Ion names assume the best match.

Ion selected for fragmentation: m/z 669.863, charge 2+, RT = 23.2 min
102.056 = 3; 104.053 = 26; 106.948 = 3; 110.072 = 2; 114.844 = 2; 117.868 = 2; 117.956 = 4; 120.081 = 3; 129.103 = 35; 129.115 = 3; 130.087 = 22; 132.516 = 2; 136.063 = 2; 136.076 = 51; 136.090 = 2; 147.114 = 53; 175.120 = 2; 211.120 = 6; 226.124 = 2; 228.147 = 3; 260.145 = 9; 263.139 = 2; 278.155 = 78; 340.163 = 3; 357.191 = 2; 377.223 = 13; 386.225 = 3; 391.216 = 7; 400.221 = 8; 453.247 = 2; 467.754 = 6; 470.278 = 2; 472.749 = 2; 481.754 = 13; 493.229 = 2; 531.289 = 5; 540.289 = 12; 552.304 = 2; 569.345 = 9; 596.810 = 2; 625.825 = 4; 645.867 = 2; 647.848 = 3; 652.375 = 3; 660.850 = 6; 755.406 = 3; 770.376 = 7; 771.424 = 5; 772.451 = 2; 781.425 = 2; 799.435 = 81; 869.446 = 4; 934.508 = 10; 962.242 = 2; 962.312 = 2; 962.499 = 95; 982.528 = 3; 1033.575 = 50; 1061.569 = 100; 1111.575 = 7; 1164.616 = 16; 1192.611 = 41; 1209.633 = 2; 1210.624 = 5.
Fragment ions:
147.114: y1 +K
278.155: y2 +M
377.223: y3 +V
540.289: y4 +Y
770.376: y6 +TE
869.446: y7 +V
982.528: y8 +L
1111.575: y9 +E
228.147: b2 +AR
357.191: b3 +E
470.278: b4 +L
569.345: b5 +V
799.435: b7 +TE
400.221: b7(2+)
962.499: b8 +Y
481.754: b8(2+)
1061.569: b9 +V
531.289: b9(2+)
1192.611: b10 +M
596.810: b10(2+)
129.103: y1-H2O
130.087: y1-NH3
260.145: y2-H2O
625.825: y10-NH3(2+)
211.120: b2-NH3
340.163: b3-NH3
453.247: b4-NH3
652.375: b6-H2O
781.425: b7-H2O
391.216: b7-H2O(2+)
472.749: b8-H2O(2+)
934.508: a8
1033.575: a9
1164.616: a10
263.139: internal-YV
493.229: internal-VTEY
102.056: immonium E
104.053: immonium M
129.115: immonium R
136.076: immonium Y
Call: ARELVTEYVMK (prob. 99%)
PTMs: none; Calculated mass: 1337.7013 Da; Share of listed intensity explained: 92%; Bond coverage: 8 of 10; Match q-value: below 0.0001

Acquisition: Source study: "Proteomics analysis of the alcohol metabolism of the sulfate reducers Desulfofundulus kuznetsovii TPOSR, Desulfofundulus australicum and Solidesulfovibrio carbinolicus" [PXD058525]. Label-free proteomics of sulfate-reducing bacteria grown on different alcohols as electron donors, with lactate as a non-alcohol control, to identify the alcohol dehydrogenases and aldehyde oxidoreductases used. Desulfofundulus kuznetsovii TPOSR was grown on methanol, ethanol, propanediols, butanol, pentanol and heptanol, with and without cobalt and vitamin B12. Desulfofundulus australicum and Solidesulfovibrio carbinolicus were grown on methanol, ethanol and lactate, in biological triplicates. Experimental condition: material: cells; genotype: wild type; treatment: electron donor: methanol; dose: 20 mM; medium: sulfate basal medium with cobalt and vitamin B12; time: mid-exponential phase. Proteins were digested with trypsin. Run on Orbitrap Exploris 480, fragmented with HCD.